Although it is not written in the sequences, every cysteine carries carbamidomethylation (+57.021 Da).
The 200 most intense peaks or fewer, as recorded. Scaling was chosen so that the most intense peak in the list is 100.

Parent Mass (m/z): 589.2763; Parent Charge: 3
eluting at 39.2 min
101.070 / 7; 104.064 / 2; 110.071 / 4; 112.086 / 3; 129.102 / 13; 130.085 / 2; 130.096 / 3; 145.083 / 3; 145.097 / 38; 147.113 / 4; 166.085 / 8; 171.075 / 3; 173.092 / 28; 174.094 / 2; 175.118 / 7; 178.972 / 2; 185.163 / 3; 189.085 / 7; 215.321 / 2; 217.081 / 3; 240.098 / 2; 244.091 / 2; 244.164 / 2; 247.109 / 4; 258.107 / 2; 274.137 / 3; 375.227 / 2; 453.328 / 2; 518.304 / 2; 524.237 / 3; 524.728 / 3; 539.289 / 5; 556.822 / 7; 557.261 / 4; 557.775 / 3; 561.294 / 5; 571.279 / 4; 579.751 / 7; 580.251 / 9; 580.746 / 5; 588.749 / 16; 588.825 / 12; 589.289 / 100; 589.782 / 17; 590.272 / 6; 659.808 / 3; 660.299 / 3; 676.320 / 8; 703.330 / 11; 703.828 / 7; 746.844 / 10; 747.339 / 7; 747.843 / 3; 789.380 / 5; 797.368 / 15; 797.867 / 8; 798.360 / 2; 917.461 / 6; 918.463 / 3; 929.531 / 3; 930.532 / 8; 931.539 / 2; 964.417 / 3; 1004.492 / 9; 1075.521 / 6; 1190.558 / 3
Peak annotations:
147.113: y1 +K
561.294: y4 +ERE
676.320: y5 +D
917.461: y8 +GAL
1004.492: y9 +S
1075.521: y10 +A
1190.558: y11 +D
659.808: y13 2+ +GA
703.330: y14 2+ +S
746.844: y15 2+ +S
797.368: y16 2+ +T
173.092: b2 +TA
274.137: b3 +T
129.102: y1-H2O
130.085: y1-NH3
145.097: a2
171.075: int TS-H2O
189.085: int TS
244.091: int GAD
258.107: int ADA
112.086: immonium R-NH3
174.094: b2 isotope
703.828: y14 2+ isotope
747.339: y15 2+ isotope
747.843: y15 2+ 2nd isotope
797.867: y16 2+ isotope
918.463: y8 isotope
Peptide call: TATSSGADASGALDEREK (very high)
PTMs: none
Formula: C69H116N22O32
Theoretical neutral mass: 1764.8126 Da
Precursor mass error: -3.1 ppm
Share of listed intensity explained: 42%
Bond coverage: 11 of 17
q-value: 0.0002

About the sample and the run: Protease used: trypsin. Fragmentation was carried out by HCD, with Orbitrap Exploris 480 as the instrument.